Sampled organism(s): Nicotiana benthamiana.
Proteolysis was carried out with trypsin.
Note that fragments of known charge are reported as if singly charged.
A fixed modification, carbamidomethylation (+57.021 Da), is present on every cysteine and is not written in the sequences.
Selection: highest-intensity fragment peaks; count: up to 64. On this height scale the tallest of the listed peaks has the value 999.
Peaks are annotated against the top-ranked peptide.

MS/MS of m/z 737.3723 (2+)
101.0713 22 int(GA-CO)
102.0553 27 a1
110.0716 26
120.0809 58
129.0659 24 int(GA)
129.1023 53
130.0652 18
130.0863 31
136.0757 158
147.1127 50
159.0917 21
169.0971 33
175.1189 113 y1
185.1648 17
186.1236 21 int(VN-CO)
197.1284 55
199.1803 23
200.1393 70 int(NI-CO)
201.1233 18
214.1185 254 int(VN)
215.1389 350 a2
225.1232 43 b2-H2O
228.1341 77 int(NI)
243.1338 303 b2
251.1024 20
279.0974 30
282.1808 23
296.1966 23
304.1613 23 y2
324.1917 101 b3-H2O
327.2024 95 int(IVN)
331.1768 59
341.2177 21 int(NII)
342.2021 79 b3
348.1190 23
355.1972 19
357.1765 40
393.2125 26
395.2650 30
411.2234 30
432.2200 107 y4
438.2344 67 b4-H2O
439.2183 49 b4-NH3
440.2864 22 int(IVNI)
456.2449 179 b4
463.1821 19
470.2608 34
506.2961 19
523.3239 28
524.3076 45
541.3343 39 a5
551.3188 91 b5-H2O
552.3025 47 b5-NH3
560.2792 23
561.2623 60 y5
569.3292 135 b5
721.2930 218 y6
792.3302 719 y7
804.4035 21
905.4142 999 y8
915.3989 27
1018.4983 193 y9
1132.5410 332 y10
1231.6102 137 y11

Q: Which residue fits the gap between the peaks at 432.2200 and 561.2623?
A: With a residue mass of 129.0426, glutamate (E) matches the gap of 129.0423.

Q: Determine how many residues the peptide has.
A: It has 13 residues.

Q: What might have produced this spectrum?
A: EIVNIIACEGAER
Match probability: 99%
Runners-up: none

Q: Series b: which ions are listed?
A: b2, b3, b4 and b5.

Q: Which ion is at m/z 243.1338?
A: At m/z 243.1338 the ion is b2, which denotes the first 2 residues (EI), charge 1+.

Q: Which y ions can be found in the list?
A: y1, y2, y4, y5, y6, y7, y8, y9, y10 and y11.

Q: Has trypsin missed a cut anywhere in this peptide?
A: The peptide contains none.